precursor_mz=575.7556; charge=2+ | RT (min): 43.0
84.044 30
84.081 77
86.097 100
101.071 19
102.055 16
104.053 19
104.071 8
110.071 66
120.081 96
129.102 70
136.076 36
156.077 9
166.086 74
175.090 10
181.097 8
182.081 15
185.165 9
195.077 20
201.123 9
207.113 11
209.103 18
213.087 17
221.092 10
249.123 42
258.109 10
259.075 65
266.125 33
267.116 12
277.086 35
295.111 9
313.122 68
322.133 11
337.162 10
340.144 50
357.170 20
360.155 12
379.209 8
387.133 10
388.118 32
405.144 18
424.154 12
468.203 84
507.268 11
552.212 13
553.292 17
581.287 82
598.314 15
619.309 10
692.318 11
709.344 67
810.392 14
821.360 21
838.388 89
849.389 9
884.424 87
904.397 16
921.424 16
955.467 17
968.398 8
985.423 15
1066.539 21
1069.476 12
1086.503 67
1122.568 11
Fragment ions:
mz,ion
166.086,y1 +F
313.122,y2 +M(ox)
340.144,b3 +MAH
468.203,b4 +Q
581.287,b5 +I
709.344,b6 +Q
838.388,b7 +E
985.423,b8 +M(ox)
249.123,y2-CH4SO
295.111,y2-H2O
424.154,y3-H2O
552.212,y4-H2O
619.309,y5-CH4SO
884.424,y7-CH4SO
955.467,y8-CH4SO
322.133,b3-H2O
692.318,b6-NH3
821.360,b7-NH3
921.424,b8-CH4SO
968.398,b8-NH3
175.090,a2
553.292,a5
810.392,a7
209.103,internal AH
258.109,internal QE
259.075,internal EM(ox)-H2O
266.125,internal HQ
277.086,internal EM(ox)
337.162,internal AHQ
379.209,internal HQI
387.133,internal QEM(ox)-H2O
405.144,internal QEM(ox)
507.268,internal HQIQ
84.044,Imm-E-H2O
86.097,Imm-L/I
101.071,Imm-Q
102.055,Imm-E
104.053,Imm-M
110.071,Imm-H
120.081,Imm-F
Candidates:
1. MAHQIQEM(ox)F (very strong, 99%)
Elemental formula: C49H75N13O15S2
Calculated monoisotopic mass: 1149.4947 Da
Error: +1.7 ppm
Matched intensity: 72%
Cleavages seen: 6 of 8
Protein: E3 ubiquitin-protein ligase AMFR (AMFR, Q9UKV5)
Observed mass: 1149.497 Da

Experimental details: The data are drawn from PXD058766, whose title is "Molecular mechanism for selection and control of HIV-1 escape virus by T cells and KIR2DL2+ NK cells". The study's record names Homo sapiens and Human immunodeficiency virus 1. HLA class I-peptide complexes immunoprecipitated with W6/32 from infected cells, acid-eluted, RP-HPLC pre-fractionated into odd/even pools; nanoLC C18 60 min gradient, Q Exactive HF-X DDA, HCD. Conditions of this sample: strain: CD4.221-C*12:02; material: B lymphoblastoid cells; treatment: HIV-1 NL4-3 PolV472A infection; genotype: virus Pol V472A mutant; time: 3 days post infection; extract: HLA class I peptides (W6/32 immunoprecipitation); fraction: odd fraction pool. Which protease was used? None; the peptides were measured undigested.